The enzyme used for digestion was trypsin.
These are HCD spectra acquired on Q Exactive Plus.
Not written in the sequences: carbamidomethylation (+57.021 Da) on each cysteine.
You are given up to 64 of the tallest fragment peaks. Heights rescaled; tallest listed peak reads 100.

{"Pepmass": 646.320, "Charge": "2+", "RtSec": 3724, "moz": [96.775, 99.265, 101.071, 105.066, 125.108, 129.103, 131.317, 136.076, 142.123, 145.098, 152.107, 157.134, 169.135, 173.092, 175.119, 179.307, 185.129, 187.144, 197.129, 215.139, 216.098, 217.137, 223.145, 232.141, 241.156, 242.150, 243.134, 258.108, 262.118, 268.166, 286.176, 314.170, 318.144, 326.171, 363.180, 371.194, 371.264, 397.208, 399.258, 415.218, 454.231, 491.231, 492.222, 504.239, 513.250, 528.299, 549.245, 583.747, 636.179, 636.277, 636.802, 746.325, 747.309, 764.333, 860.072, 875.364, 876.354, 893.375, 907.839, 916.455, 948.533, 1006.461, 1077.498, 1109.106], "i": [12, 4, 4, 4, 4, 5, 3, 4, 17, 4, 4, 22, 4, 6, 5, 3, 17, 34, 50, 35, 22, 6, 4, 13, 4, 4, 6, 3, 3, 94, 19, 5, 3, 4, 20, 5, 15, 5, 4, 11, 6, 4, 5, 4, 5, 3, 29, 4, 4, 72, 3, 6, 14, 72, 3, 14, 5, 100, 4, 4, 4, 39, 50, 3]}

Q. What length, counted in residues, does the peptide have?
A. Residues: 12.

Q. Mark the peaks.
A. 175.119 (y(1)), 232.141 (y(2)), 363.180 (y(3)), 492.222 (y(4)), 549.245 (y(5)), 636.277 (y(6)), 764.333 (y(7)), 893.375 (y(8)), 1006.461 (y(9)), 1077.498 (y(10)), 215.139 (b(2)), 286.176 (b(3)), 399.258 (b(4)), 528.299 (b(5)), 746.325 (y(7)-H2O), 747.309 (y(7)-NH3), 875.364 (y(8)-H2O), 876.354 (y(8)-NH3), 197.129 (b(2)-H2O), 268.166 (b(3)-H2O), 187.144 (a(2)), 371.264 (a(4)), 145.098 (int TA-CO), 157.134 (int AL-CO), 173.092 (int TA), 185.129 (int AL), 216.098 (int QS), 243.134 (int LE), 258.108 (int EQ), 314.170 (int ALE), 371.194 (int LEQ), 415.218 (int TALE), 101.071 (immonium Q)

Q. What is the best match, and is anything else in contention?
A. LTALEQSGEMGR - 99%

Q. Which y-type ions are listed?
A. y1, y2, y3, y4, y5, y6, y7, y8, y9 and y10.

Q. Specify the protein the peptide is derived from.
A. Protein TraW (traW, P18472, Escherichia coli), residues 43 to 54.